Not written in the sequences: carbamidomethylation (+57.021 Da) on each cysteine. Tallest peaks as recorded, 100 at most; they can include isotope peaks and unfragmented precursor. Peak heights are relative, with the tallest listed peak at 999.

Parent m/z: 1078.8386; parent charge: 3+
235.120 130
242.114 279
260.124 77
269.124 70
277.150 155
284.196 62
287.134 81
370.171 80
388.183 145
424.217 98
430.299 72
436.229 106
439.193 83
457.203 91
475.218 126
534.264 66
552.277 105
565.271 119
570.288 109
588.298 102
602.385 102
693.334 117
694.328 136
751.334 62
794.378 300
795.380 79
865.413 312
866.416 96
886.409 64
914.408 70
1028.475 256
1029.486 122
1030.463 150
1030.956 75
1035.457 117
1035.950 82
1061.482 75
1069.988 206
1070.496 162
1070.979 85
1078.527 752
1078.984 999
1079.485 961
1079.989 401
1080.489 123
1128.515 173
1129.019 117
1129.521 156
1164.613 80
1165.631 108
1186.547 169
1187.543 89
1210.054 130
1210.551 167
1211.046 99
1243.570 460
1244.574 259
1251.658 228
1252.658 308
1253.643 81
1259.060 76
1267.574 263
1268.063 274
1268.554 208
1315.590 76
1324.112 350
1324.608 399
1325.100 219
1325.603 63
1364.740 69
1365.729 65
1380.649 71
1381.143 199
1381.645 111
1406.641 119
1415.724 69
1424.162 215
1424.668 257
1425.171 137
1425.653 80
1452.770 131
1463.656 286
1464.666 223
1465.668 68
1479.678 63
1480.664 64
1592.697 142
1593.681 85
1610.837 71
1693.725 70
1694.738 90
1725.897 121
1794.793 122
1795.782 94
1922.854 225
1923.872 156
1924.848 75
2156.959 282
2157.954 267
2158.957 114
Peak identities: 436.23 -> y3 +NFR, 565.27 -> y4 +E, 693.33 -> y5 +Q, 794.38 -> y6 +T, 865.41 -> y7 +A, 1028.48 -> y8 +Y, 1186.55 -> y10 +GT, 1243.57 -> y11 +G, 1406.64 -> y12 +Y, 1463.66 -> y13 +G, 1592.70 -> y14 +E, 1693.73 -> y15 +T, 1794.79 -> y16 +T, 1922.85 -> y18 +GA, 1030.46 -> y19^2+ +H, 2156.96 -> y20 +P, 1128.52 -> y21^2+ +V, 1210.05 -> y22^2+ +Y, 1267.57 -> y23^2+ +D, 1324.11 -> y24^2+ +L, 1380.65 -> y25^2+ +L, 1424.16 -> y26^2+ +S, 260.12 -> b3 +STA, 388.18 -> b4 +Q, 475.22 -> b5 +S, 588.30 -> b6 +L, 1069.99 -> y20-18^2+, 1259.06 -> y23-17^2+, 1315.59 -> y24-17^2+, 1479.68 -> y27-17^2+, 242.11 -> b3-18, 370.17 -> b4-18, 457.20 -> b5-18, 570.29 -> b6-18, 235.12 -> int PH, 269.12 -> int AQS-18, 287.13 -> int AQS, 795.38 -> y6 M+1, 866.42 -> y7 M+1, 1029.49 -> y8 M+1, 1030.96 -> y19^2+ M+1, 1070.50 -> y20-18^2+ M+1, 1129.02 -> y21^2+ M+1, 1129.52 -> y21^2+ M+2, 1187.54 -> y10 M+1, 1210.55 -> y22^2+ M+1, 1211.05 -> y22^2+ M+2, 1244.57 -> y11 M+1, 1324.61 -> y24^2+ M+1, 1325.10 -> y24^2+ M+2, 1325.60 -> y24^2+ M+3, 1381.14 -> y25^2+ M+1, 1381.65 -> y25^2+ M+2, 1424.67 -> y26^2+ M+1, 1425.17 -> y26^2+ M+2, 1464.67 -> y13 M+1, 1465.67 -> y13 M+2, 1694.74 -> y15 M+1, 1795.78 -> y16 M+1, 1923.87 -> y18 M+1, 2157.95 -> y20 M+1, 2158.96 -> y20 M+2
Potential peptides:
#1 STAQSLLDYVPHGATTEGYGGTYATQENFR [0.99]
Modified residues: none; Monoisotopic mass: 3233.4901 Da; Error: +1.2 ppm; Matched intensity: 59%; Bonds covered: 23 of 29; Residues the ladder does not order: S1-A3, G13-A14, G21-T22, N28-R30

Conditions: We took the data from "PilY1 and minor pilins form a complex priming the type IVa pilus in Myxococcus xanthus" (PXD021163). Species of origin: Myxococcus xanthus DK 1622. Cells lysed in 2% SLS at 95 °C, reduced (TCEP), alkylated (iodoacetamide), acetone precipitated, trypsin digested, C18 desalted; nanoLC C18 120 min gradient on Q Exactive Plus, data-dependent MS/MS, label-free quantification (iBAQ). The sample: strain: DK1622 derivative. The digestion used trypsin.